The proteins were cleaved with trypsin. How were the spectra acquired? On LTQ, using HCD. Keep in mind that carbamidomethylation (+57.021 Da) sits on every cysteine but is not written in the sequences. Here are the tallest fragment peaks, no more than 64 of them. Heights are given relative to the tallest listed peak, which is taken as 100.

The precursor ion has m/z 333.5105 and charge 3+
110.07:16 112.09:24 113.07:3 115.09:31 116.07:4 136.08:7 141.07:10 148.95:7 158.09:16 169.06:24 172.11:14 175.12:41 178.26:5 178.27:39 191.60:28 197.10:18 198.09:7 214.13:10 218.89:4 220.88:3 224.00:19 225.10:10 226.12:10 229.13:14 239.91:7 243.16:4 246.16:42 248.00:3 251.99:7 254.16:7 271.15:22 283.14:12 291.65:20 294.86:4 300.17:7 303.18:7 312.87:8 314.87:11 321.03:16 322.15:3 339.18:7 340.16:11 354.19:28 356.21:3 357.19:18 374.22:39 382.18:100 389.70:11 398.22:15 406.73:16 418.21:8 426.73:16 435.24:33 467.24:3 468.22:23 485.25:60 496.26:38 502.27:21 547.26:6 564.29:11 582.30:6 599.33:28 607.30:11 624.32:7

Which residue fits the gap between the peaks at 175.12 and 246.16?
Difference 71.04, in line with alanine (A) (residue mass 71.04).

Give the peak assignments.
112.09	imm R-NH3
158.09	y1-NH3
169.06	b2-H2O
175.12	y1
191.60	b4-H2O^2
214.13	int GR
226.12	int PQ
229.13	y2-NH3
246.16	y2
254.16	int RP
271.15	int GGR
291.65	y5-NH3^2
300.17	y5^2
356.21	y3-H2O
357.19	y3-NH3
374.22	y3
382.18	b4-H2O
398.22	y7-NH3^2
406.73	y7^2
426.73	y8-NH3^2
435.24	y8^2
485.25	y4-NH3
502.27	y4
582.30	y5-NH3
599.33	y5
607.30	b6-H2O

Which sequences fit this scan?
EGGRPQQAR (0.99)